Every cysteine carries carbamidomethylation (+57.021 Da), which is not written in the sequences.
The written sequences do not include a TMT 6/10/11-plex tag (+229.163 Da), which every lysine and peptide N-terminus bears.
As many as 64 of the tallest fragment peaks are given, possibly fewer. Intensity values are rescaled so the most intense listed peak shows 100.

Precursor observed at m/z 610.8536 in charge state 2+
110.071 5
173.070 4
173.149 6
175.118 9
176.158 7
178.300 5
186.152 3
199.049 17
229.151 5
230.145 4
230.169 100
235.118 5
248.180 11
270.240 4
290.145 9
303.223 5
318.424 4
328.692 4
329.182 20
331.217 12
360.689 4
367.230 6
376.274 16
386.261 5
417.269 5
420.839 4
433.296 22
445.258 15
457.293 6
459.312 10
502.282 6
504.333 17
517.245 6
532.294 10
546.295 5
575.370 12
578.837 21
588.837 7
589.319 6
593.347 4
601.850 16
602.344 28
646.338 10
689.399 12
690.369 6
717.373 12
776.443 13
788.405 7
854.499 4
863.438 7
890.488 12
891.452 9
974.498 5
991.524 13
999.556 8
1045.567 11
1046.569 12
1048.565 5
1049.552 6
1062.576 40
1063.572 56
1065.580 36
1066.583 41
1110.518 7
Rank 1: TNSNAAGK (secure, 99%)
Share of listed intensity explained: 39%; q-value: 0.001; Observed mass: 1219.693 Da
Fragment matches:
230.169	intact tag
602.344	precursor-NH3^2
433.296	y2
504.333	y3
376.274	y1
601.850	precursor-H2O^2
445.258	b2
776.443	y6
331.217	b1
575.370	y4
890.488	y7
717.373	b5
532.294	b3
646.338	b4
788.405	b6
417.269	a2
303.223	a1

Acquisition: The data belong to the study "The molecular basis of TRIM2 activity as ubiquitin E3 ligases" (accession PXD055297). The study covers Homo sapiens and Mus musculus. Experimental condition: method: TMT isobaric labelling, high pH reversed-phase fractionation, nanoLC-MS/MS DDA; fraction: fraction 10. Digestion: trypsin. Fragmentation was done with HCD.